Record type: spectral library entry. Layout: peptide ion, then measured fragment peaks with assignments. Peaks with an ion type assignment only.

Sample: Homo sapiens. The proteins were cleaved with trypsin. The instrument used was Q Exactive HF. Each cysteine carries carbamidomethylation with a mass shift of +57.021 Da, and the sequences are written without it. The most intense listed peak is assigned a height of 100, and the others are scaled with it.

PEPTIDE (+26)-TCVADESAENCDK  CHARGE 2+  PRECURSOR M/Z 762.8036
Masse 129.102, Int. 27 "y(1)-H2O"
Masse 130.087, Int. 6 "y(1)-NH3"
Masse 147.113, Int. 12 "y(1)"
Masse 244.128, Int. 7 "y(2)-H2O"
Masse 260.106, Int. 41 "a(2)"
Masse 288.101, Int. 100 "b(2)"
Masse 387.171, Int. 41 "b(3)"
Masse 422.172, Int. 17 "y(3)"
Masse 458.204, Int. 13 "b(4)"
Masse 519.183, Int. 7 "y(4)-NH3"
Masse 536.214, Int. 22 "y(4)"
Masse 573.236, Int. 10 "b(5)"
Masse 665.258, Int. 15 "y(5)"
Masse 736.294, Int. 12 "y(6)"
Masse 823.320, Int. 28 "y(7)"
Masse 952.363, Int. 28 "y(8)"
Masse 1067.396, Int. 36 "y(9)"
Masse 1121.406, Int. 7 "y(10)-NH3"
Masse 1138.430, Int. 85 "y(10)"
Masse 1237.499, Int. 41 "y(11)"
Confidence: 0.85